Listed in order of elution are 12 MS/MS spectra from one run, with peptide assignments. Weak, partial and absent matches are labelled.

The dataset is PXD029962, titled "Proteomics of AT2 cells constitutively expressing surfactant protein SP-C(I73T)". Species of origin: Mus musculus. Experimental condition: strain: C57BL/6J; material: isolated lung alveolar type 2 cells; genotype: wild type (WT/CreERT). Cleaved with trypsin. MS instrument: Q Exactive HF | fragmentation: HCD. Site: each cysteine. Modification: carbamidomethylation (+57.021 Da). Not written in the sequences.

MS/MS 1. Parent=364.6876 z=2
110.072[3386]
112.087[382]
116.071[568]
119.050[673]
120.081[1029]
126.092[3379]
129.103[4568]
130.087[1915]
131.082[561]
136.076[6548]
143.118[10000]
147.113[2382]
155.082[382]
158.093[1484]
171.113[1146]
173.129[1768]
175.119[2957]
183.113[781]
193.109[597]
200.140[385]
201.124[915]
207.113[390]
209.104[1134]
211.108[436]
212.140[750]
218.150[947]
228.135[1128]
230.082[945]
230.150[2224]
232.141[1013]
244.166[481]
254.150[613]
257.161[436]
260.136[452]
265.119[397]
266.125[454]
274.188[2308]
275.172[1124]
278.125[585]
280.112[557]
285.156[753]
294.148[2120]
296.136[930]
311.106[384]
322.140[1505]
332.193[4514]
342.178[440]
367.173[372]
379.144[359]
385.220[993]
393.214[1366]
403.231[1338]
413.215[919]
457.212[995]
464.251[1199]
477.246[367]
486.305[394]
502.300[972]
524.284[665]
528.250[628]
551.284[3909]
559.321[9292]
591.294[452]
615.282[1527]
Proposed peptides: no reliable match

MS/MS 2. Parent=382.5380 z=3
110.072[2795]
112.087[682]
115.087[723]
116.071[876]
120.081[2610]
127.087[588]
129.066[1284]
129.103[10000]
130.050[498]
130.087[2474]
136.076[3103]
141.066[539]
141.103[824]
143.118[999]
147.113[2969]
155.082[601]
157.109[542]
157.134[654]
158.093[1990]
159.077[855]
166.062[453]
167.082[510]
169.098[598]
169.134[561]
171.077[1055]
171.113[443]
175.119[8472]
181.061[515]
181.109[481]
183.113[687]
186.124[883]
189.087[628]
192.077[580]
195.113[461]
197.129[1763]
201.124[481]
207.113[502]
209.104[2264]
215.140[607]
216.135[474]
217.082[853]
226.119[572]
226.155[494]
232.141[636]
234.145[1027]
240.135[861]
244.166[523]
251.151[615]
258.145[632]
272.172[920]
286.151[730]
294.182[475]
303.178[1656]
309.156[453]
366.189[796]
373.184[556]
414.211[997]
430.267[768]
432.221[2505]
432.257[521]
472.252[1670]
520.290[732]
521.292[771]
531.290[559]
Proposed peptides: no peptide assigned

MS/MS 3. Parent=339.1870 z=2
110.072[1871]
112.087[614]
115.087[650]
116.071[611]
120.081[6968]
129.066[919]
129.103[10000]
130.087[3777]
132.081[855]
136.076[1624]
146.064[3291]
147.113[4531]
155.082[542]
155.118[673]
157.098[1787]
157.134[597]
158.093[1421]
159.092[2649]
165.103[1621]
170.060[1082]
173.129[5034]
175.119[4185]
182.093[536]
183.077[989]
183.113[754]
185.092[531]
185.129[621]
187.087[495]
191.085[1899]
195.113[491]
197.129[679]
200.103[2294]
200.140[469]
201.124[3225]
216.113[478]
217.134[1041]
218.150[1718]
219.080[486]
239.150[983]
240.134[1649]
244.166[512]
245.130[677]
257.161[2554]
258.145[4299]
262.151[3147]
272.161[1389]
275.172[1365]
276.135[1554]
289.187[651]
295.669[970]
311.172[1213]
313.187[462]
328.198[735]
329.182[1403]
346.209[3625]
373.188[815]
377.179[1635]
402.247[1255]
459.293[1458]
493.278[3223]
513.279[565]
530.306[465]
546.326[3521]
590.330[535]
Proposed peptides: no confident match

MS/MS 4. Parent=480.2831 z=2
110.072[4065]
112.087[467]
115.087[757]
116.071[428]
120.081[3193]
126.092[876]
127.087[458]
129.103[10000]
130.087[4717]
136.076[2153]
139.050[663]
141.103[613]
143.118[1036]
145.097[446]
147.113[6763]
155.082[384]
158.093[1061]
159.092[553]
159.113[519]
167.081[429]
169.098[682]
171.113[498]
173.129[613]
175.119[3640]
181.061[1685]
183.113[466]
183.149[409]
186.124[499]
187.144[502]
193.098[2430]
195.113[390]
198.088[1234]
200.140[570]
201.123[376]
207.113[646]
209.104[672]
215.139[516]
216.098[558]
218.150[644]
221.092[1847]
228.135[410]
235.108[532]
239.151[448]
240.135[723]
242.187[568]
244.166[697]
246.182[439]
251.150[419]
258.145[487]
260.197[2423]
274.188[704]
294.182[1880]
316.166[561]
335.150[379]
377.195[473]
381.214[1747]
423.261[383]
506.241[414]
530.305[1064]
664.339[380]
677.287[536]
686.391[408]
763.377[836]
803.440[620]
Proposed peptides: unknown

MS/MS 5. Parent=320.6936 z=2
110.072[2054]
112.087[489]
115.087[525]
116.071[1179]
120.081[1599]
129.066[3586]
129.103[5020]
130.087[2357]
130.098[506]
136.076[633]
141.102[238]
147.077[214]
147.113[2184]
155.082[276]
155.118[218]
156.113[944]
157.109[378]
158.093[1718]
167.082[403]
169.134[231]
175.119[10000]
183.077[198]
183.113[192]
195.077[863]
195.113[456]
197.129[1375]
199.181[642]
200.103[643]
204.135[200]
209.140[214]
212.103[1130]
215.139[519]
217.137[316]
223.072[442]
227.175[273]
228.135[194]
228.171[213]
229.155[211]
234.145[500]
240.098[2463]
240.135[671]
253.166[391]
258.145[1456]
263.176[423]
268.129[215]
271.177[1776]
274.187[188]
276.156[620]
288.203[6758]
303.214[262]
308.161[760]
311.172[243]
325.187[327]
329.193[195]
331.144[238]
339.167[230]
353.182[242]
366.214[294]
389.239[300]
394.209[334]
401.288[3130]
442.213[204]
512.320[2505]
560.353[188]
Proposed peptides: no peptide assigned

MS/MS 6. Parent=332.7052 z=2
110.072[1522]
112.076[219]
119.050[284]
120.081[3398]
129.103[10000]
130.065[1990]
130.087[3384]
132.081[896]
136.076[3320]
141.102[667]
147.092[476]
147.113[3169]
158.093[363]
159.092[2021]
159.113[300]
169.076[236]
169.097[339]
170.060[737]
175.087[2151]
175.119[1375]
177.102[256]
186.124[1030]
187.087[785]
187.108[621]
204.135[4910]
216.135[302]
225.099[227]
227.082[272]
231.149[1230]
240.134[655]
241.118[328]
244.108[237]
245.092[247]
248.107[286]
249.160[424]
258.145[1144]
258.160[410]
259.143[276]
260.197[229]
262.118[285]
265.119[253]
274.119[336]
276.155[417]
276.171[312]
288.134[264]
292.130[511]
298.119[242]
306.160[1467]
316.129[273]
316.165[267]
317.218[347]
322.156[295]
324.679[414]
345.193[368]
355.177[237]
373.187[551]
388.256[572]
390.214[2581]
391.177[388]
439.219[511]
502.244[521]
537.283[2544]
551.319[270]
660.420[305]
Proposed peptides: unidentified

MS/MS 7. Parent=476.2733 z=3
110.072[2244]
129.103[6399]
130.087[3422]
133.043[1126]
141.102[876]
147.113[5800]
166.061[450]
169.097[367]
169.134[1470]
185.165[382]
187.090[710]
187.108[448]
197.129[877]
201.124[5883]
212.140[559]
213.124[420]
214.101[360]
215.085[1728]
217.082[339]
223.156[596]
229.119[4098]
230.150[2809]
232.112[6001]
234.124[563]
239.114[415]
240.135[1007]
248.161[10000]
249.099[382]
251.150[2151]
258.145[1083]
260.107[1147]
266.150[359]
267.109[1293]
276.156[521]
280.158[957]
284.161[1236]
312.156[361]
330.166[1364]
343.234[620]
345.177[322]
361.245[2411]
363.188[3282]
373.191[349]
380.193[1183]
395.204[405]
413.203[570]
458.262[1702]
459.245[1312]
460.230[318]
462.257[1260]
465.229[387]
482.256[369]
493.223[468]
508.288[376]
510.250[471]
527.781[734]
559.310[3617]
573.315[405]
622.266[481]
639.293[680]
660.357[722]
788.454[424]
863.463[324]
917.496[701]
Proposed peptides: no confident match

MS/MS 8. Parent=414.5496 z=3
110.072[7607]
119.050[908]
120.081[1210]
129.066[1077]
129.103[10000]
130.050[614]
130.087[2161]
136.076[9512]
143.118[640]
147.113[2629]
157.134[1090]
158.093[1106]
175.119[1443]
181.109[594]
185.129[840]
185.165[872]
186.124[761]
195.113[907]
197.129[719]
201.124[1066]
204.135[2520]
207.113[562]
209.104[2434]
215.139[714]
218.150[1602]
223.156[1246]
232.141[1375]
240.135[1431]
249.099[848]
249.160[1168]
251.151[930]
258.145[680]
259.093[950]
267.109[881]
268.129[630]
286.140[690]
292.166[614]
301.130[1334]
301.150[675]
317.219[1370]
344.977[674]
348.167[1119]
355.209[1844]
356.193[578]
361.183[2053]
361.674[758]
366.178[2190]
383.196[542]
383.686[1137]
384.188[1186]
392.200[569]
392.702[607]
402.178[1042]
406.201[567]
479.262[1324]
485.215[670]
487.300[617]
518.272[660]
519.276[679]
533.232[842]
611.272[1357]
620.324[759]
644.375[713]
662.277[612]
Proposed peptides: unknown

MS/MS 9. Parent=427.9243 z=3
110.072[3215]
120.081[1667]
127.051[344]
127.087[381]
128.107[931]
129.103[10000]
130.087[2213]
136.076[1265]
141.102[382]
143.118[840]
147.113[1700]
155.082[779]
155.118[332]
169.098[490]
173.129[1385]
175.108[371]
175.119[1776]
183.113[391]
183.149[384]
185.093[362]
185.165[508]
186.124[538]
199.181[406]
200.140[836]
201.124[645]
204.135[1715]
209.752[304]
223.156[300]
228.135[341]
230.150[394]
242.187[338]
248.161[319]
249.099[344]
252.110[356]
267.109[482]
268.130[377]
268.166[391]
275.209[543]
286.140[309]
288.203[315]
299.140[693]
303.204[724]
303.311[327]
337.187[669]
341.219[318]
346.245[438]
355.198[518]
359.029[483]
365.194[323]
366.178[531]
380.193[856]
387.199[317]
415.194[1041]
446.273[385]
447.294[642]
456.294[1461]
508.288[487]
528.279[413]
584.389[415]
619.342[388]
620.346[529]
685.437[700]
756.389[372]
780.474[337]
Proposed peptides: not identified

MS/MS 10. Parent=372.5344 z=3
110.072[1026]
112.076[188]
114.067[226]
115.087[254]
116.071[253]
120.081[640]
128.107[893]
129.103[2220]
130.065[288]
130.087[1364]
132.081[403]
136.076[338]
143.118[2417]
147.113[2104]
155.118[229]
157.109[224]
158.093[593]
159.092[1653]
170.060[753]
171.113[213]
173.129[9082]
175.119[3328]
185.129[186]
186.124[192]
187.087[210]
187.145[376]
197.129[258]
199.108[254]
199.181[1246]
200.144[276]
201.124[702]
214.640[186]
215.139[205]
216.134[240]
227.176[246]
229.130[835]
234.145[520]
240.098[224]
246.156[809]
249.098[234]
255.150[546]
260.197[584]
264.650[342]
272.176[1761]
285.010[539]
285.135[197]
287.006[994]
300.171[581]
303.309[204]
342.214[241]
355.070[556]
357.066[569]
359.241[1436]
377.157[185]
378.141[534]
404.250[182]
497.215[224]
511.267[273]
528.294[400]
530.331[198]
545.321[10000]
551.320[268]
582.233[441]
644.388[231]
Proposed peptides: not identified

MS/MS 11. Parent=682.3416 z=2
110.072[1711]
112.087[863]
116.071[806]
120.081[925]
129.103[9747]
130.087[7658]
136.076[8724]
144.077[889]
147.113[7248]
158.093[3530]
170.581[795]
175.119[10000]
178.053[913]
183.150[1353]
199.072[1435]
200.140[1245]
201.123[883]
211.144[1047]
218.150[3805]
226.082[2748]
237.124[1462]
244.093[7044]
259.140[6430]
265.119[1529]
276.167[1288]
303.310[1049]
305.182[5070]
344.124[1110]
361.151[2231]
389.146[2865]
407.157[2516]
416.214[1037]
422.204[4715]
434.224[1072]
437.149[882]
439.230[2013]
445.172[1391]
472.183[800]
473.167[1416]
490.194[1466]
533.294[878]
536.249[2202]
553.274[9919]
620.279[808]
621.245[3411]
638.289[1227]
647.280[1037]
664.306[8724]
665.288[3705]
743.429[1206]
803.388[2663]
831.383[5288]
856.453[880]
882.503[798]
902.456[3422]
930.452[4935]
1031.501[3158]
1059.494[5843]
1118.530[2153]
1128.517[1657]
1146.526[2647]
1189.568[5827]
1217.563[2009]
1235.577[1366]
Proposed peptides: unknown

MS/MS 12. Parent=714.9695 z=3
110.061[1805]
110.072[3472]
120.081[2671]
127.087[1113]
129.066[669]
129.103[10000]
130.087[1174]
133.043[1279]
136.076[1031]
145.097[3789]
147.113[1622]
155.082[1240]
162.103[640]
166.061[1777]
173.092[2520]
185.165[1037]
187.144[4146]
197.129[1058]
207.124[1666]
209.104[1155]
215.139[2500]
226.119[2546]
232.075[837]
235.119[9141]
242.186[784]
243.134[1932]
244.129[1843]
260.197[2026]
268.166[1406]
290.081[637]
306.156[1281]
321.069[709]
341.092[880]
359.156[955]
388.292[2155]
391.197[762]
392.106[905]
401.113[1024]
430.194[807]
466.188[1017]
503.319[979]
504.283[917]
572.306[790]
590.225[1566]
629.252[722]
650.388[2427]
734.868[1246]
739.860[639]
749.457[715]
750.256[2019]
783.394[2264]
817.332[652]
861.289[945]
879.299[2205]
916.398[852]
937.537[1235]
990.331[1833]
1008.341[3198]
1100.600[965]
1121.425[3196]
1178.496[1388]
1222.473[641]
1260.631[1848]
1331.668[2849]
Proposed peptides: unassigned